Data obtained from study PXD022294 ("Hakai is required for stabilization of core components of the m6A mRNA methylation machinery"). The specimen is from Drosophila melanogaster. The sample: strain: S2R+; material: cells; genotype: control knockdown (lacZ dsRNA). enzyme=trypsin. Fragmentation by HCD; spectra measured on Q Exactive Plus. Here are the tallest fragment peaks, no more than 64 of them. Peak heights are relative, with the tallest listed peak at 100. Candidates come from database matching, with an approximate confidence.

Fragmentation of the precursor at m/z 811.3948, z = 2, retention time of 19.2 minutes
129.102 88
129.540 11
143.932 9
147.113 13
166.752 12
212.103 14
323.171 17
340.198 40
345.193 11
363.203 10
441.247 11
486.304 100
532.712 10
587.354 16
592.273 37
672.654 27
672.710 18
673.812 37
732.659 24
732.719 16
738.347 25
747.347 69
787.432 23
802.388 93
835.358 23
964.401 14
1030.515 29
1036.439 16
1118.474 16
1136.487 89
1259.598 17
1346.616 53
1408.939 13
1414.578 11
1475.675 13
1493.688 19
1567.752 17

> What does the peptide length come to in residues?
The peptide is 15 residues long.

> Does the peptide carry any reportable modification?
No reportable modification.

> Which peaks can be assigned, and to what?
147.113 is y1, 486.304 is y4, 587.354 is y5, 787.432 is y7, 1030.515 is y9, 1259.598 is y12, 1346.616 is y13, 673.812 is y13^2, 1493.688 is y14, 747.347 is y14^2, 363.203 is b3, 592.273 is b6, 835.358 is b8, 964.401 is b9, 1136.487 is b11, 1475.675 is b14, 738.347 is b14^2, 129.102 is y1-H2O, 345.193 is b3-H2O, 1118.474 is b11-H2O, 802.388 is precursor-H2O^2, 212.103 is int PN, 340.198 is int PNK, 441.247 is int TPNK

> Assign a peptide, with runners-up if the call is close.
KFSGGDQDEATPNKK [very high]

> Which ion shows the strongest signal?
What appears at m/z 486.304 is y4, namely the last 4 residues (PNKK), charge 1+.

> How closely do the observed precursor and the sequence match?
The m/z should be 811.3945 in theory, so the error is +0.4 ppm.

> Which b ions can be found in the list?
b3, b6, b8, b9, b11 and b14.

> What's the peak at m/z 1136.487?
The peak at m/z 1136.487 is b11: the first 11 residues (KFSGGDQDEAT), charge 1+.